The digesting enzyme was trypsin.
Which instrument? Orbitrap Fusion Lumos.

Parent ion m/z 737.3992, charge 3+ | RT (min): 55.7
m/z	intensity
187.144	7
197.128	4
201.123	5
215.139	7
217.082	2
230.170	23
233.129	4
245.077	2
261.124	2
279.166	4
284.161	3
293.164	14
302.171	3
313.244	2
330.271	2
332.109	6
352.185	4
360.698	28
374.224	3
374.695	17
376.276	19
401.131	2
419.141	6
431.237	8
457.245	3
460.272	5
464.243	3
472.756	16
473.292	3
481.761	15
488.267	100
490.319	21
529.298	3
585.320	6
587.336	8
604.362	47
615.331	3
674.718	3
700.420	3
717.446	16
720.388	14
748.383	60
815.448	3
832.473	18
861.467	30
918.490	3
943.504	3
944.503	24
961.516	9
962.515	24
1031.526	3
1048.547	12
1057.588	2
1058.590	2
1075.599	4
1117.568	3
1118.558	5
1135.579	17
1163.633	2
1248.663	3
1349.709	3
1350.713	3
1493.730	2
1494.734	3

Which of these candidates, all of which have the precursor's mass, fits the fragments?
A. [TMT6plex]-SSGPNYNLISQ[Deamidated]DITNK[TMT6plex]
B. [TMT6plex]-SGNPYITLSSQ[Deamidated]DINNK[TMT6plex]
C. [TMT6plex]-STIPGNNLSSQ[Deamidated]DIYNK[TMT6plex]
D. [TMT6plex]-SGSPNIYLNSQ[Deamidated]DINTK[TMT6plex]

Option B, [TMT6plex]-SGNPYITLSSQ[Deamidated]DINNK[TMT6plex].

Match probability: 99%
Annotated peaks: 187.144 is int(IT-CO); 197.128 is int(IT-H2O); 201.123 is int(LS); 215.139 is int(IT); 217.082 is int(SQ[Deamidated]); 230.170 is whole tag; 233.129 is int(PY-CO); 245.077 is int(Q[Deamidated]D); 261.124 is int(PY); 284.161 is int(TLS-H2O); 302.171 is int(TLS); 332.109 is int(SQ[Deamidated]D); 374.224 is b2+; 376.276 is y1+; 419.141 is int(SSQ[Deamidated]D); 460.272 is a3+; 473.292 is y2-NH3+; 488.267 is b3+; 490.319 is y2+; 585.320 is b4+; 587.336 is y3-NH3+; 604.362 is y3+; 700.420 is y4-NH3+; 717.446 is y4+; 720.388 is a5+; 748.383 is b5+; 815.448 is y5-NH3+; 832.473 is y5+; 861.467 is b6+; 943.504 is y6-H2O+; 944.503 is b7-H2O+; 961.516 is y6+; 962.515 is b7+; 1031.526 is y7-NH3+; 1048.547 is y7+; 1057.588 is b8-H2O+; 1058.590 is b8-H2O+ isotope; 1075.599 is b8+; 1117.568 is y8-H2O+; 1118.558 is y8-NH3+; 1135.579 is y8+; 1248.663 is y9+; 1349.709 is y10+; 1350.713 is y10+ isotope; 1493.730 is b12+; 1494.734 is b12+ isotope